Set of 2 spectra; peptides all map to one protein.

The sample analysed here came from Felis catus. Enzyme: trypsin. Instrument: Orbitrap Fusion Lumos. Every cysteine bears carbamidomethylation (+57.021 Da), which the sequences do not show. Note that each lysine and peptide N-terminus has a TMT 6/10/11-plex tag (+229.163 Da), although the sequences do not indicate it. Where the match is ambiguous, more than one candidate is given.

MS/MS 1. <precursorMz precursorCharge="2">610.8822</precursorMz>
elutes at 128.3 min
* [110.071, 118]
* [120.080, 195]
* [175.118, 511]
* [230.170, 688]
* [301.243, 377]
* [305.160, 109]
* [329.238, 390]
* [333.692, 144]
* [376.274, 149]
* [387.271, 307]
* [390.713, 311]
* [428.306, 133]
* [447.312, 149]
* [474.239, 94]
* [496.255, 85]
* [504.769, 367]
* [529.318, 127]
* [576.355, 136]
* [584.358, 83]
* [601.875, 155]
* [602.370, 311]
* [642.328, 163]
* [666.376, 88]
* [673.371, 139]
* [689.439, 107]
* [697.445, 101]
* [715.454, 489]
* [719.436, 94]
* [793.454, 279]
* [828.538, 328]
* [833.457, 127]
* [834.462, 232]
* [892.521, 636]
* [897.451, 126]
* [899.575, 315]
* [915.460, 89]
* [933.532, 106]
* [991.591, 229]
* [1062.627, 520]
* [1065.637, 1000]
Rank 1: VVSSILAFR
Chance of being right: 99%
Identified fragments: y1 at 175.12, y7 at 793.45, y8 at 892.52, b1 at 329.24, b2 at 428.31, b4 at 602.37, b5 at 715.45, b6 at 828.54, b7 at 899.58, y2-NH3 at 305.16, b4-H2O at 584.36, b5-H2O at 697.45, a1 at 301.24, precursor-H2O^2+ at 601.88, imm F at 120.08, intact tag at 230.17

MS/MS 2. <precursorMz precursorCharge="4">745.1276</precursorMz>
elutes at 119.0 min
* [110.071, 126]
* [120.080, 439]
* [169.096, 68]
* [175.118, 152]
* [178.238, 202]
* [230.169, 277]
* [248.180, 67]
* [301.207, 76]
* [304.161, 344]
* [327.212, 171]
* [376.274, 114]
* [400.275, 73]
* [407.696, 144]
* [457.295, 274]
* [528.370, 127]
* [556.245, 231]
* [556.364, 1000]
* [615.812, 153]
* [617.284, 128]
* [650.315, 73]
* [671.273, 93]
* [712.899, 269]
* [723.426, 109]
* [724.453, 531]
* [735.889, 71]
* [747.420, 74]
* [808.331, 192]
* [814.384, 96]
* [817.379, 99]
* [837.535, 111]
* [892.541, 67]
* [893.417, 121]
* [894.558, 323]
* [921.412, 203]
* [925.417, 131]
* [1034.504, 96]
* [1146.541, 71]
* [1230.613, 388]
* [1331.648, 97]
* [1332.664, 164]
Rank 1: AVGVPALGFSPM(ox)NCTPVLLHDHDER
Chance of being right: 99%
Identified fragments: y1 at 175.12, y2 at 304.16, y4 at 556.25, y5 at 671.27, y6 at 808.33, y7 at 921.41, y8 at 1034.50, y10 at 1230.61, y10^2+ at 615.81, y15^2+ at 925.42, y15^3+ at 617.28, b1 at 301.21, b2 at 400.28, b3 at 457.30, b4 at 556.36, b6 at 724.45, b7 at 837.54, b8 at 894.56, y15-CH4SO^2+ at 893.42, a4 at 528.37, internal PA at 169.10, imm H at 110.07, imm F at 120.08, intact tag at 230.17

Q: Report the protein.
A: N-acyl-aliphatic-L-amino acid amidohydrolase (GFUS, A0ABI8A0W7).

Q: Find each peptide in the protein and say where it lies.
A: VVSSILAFR (272-280), AVGVPALGFSPMNCTPVLLHDHDER (404-428).

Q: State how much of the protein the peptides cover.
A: 34 of 458 residues (7%).